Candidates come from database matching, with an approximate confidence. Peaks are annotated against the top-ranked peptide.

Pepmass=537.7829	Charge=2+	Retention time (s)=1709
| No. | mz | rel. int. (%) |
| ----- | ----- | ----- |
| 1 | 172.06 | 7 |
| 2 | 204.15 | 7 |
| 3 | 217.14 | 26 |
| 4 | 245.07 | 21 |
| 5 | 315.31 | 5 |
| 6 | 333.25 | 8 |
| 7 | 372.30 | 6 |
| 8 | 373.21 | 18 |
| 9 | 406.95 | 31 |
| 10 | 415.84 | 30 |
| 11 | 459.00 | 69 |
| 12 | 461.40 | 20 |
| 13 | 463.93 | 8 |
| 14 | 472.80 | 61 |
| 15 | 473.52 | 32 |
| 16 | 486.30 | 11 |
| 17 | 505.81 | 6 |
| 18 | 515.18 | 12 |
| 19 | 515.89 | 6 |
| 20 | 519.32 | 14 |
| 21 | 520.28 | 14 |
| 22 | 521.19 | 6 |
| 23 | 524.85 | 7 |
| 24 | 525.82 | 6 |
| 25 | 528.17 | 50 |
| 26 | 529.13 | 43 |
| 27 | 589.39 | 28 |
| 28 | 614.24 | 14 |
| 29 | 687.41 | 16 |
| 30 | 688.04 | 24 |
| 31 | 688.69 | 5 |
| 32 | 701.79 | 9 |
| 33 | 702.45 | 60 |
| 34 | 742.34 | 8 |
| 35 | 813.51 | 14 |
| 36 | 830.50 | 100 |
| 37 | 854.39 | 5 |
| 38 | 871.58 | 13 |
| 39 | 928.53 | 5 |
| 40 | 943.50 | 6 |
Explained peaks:
  204.15 y2
  333.25 y3
  461.40 y4
  589.39 y5
  702.45 y6
  830.50 y7
  415.84 y7²⁺
  943.50 y8
  245.07 b2
  373.21 b3
  486.30 b4
  742.34 b6
  871.58 b7
  928.53 b8
  315.31 y3-H2O
  813.51 y7-NH3
  406.95 y7-H2O²⁺
  854.39 b7-NH3
  217.14 a2
Assignment: MIQLQQEGK, probability 99%
Formula: C45H79N13O15S; Calculated mass: 1073.5539 Da; Backbone bonds with an ion: 8 of 8; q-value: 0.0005; Neutral mass: 1073.551 Da

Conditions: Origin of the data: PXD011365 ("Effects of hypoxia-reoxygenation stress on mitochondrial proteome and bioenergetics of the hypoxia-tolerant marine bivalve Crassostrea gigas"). The sample originates from Magallana gigas. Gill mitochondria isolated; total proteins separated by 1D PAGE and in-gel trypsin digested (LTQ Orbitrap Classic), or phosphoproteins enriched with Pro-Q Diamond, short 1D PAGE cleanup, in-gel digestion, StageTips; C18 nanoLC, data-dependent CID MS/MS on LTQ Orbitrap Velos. The sample: material: gill mitochondria. The sample was digested using trypsin. Which fragmentation method? CID. Fragment masses are of low resolution, good to about 0.5 m/z.